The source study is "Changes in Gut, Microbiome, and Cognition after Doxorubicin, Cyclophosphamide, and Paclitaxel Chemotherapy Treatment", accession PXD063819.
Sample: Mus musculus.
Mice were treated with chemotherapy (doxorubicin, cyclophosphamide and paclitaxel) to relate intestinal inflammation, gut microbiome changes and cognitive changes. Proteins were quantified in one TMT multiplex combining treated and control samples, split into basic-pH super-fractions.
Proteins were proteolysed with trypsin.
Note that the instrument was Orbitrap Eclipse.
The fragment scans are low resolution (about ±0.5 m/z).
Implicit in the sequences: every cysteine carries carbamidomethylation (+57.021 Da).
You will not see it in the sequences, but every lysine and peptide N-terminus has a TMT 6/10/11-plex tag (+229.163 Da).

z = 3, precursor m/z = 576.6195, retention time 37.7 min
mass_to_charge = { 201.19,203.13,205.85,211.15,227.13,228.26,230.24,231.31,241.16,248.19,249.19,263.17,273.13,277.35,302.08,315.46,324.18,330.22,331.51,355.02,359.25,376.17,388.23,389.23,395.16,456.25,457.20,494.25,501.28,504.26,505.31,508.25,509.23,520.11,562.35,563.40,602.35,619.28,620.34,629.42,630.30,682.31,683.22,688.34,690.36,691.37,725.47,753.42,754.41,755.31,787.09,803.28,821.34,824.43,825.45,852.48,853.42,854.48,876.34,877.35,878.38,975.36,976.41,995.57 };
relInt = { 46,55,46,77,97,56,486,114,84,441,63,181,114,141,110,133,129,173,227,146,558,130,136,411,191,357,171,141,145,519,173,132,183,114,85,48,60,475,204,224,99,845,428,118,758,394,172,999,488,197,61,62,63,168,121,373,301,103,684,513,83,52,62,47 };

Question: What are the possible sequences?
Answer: EPPEAVWADDVDR
ID confidence: almost certain, 99%
Alternative assignments: none found

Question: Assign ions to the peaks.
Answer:
389.23,y3
504.26,y4
619.28,y5
690.36,y6
876.34,y7
975.36,y8
359.25,b1
456.25,b2
277.35,b3^2
682.31,b4
753.42,b5
852.48,b6
520.11,b7^2
273.13,y2-NH3
602.35,y5-NH3
505.31,y4 13C
620.34,y5 13C
683.22,b4 13C
691.37,y6 13C
754.41,b5 13C